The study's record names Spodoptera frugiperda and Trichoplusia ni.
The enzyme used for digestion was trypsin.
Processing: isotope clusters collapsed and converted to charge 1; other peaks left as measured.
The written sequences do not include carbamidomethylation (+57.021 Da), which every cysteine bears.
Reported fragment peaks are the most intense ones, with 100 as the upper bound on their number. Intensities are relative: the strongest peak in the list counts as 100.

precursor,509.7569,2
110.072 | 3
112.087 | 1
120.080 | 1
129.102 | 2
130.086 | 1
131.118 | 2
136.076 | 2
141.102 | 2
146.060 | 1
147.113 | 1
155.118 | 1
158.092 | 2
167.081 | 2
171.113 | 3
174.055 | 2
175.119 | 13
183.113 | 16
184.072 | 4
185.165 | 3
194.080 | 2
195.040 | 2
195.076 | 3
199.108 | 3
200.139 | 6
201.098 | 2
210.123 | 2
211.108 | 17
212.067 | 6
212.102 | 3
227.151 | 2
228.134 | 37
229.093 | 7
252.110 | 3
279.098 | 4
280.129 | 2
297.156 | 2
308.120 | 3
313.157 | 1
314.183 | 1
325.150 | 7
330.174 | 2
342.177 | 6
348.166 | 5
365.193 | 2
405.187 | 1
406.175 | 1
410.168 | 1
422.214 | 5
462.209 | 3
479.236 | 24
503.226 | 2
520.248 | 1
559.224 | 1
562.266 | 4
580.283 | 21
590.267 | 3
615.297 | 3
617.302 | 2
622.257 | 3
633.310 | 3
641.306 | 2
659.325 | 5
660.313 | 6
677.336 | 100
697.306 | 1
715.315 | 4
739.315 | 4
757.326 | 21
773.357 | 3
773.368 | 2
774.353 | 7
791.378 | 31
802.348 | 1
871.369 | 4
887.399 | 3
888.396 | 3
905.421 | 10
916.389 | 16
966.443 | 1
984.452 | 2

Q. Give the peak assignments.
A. 175.12 is y1 +R, 365.19 is y2 +W[+3.9949], 422.21 is y3 +G, 479.24 is y4 +G, 580.28 is y5 +T, 677.34 is y6 +P, 791.38 is y7 +N, 905.42 is y8 +N, 228.13 is b2 +LN, 342.18 is b3 +N, 158.09 is y1-NH3, 348.17 is y2-NH3, 405.19 is y3-NH3, 462.21 is y4-NH3, 659.33 is y6-H2O, 660.31 is y6-NH3, 773.37 is y7-H2O, 774.35 is y7-NH3, 888.40 is y8-NH3, 210.12 is b2-H2O, 211.11 is b2-NH3, 325.15 is b3-NH3, 200.14 is a2, 314.18 is a3, 171.11 is int PT-CO, 199.11 is int PT, 201.10 is int NN-CO, 212.10 is int NP, 229.09 is int NN, 503.23 is int PTGGW[+3.9949], 112.09 is Imm-R-NH3

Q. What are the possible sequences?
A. LNNPTGGW[+3.9949]R
ID confidence: fairly confident